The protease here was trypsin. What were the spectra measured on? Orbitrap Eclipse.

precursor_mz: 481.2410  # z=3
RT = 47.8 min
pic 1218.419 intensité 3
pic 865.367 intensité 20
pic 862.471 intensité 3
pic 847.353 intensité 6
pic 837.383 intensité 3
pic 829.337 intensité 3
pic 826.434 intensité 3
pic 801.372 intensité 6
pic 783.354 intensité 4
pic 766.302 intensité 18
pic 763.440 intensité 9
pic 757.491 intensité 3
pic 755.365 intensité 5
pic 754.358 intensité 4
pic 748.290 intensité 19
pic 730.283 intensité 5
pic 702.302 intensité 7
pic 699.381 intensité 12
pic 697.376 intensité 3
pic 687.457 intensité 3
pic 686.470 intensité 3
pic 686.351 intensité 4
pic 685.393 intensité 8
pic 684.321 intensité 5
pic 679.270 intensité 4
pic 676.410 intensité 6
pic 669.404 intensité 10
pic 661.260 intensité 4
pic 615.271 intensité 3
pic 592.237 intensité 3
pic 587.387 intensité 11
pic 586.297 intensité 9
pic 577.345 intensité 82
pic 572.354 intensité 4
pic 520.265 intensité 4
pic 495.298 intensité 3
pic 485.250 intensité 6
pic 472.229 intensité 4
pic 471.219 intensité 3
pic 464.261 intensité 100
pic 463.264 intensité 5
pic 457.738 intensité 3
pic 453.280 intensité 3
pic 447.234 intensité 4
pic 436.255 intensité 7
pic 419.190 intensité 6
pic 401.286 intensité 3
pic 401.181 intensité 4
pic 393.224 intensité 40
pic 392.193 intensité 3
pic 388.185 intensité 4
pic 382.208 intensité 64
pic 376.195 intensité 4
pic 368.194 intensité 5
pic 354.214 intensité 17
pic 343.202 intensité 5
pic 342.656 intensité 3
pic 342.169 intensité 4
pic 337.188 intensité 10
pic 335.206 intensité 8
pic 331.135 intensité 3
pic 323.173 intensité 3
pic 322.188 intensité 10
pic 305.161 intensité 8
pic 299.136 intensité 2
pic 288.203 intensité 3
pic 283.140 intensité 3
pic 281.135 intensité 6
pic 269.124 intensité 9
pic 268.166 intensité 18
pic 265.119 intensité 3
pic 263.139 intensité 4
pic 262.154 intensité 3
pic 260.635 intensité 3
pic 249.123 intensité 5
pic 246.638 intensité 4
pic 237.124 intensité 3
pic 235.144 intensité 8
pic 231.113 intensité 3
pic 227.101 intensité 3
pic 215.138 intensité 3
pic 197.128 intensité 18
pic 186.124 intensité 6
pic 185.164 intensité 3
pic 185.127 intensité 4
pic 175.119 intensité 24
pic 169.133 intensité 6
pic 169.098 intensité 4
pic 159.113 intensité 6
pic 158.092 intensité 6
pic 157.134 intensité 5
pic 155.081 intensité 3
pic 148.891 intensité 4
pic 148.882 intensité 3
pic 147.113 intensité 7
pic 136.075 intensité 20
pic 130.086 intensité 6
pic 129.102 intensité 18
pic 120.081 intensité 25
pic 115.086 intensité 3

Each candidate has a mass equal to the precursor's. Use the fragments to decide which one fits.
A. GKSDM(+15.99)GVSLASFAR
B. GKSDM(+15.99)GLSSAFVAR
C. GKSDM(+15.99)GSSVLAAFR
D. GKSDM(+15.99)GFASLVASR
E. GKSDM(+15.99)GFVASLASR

C.

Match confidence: confident
Labelled peaks:
y1 175.119
y2 322.188
y3 393.224
y4 464.261
y5 577.345
y6 676.410
y7 763.440
b2 186.124
b4 388.185
b6 592.237
b7 679.270
b8 766.302
b9 865.367
y1-NH3 158.092
y2-NH3 305.161
y3-NH3 376.195
y4-NH3 447.234
b2-NH3 169.098
b5-CH4SO 471.219
b7-CH4SO 615.271
b7-H2O 661.260
b7-H2O++ 331.135
b8-CH4SO 702.302
b8-H2O 748.290
b9-CH4SO 801.372
b9-H2O 847.353
internal LA-CO 157.134
internal LA 185.127
imm F 120.081